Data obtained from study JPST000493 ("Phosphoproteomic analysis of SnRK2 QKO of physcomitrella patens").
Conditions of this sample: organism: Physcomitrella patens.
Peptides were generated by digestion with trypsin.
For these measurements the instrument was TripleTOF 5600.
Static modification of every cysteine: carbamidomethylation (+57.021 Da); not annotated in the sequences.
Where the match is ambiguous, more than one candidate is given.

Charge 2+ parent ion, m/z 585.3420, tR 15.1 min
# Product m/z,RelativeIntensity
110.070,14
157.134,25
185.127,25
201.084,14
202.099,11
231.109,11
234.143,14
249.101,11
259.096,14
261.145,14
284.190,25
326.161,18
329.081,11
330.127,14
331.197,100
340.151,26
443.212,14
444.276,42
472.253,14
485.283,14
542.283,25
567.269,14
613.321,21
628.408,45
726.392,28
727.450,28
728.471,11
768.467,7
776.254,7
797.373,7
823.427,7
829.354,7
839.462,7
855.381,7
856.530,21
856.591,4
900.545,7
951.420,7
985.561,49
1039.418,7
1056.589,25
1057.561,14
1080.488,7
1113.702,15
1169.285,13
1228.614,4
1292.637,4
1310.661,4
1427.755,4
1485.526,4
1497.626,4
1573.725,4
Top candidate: IAEEVAIIPSK
Est. probability: 0.99
Molecular formula: C53H92N12O17
Monoisotopic mass: 1168.6703 Da
Error: -0.8 ppm
Intensity explained: 53%
Bond coverage: 9 of 10
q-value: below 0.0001
Order not shown by the fragments: S10-K11
Marked peaks: 234.143 = y2; 331.197 = y3; 444.276 = y4; 628.408 = y6; 856.530 = y8; 985.561 = y9; 1056.589 = y10; 185.127 = b2; 443.212 = b4; 542.283 = b5; 613.321 = b6; 726.392 = b7; 157.134 = a2; 330.127 = internal AEE